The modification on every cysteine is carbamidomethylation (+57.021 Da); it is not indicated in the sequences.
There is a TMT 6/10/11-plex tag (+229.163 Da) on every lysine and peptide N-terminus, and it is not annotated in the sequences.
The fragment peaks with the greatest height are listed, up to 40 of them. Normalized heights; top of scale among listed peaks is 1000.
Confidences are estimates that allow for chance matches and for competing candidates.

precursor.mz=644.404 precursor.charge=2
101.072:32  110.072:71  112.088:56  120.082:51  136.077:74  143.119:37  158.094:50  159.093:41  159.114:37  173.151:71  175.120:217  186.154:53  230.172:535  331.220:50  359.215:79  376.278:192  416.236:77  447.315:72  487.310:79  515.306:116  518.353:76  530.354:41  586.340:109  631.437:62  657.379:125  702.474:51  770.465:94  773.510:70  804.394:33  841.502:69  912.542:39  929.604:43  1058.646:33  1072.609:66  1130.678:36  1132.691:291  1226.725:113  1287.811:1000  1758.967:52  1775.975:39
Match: EGVAALAAK
Certainty: near certain, 99%
Calculated monoisotopic mass: 1286.7964 Da
Backbone bonds with an ion: 8 of 8
Source protein: 1-deoxy-D-xylulose 5-phosphate reductoisomerase (dxr, Q0KA22)
Protein positions: 384-392
Species: Cupriavidus necator
Interpreted peaks: 230.172 is cleaved tag; 331.220 is a1; 359.215 is b1; 376.278 is y1; 416.236 is b2; 447.315 is y2; 487.310 is a3; 515.306 is b3; 518.353 is y3; 586.340 is b4; 631.437 is y4; 657.379 is b5; 702.474 is y5; 770.465 is b6; 773.510 is y6; 841.502 is b7; 912.542 is b8; 929.604 is y8; 1287.811 is parent

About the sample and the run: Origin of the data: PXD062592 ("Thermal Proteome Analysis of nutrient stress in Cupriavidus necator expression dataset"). Material from Cupriavidus necator H16 was analysed. Recorded for this sample: strain: H16; material: cells. Protein cleavage by trypsin. Instrument of acquisition: Q Exactive. Multiply charged fragments may be listed at their singly charged m/z, since the data were charge-deconvoluted.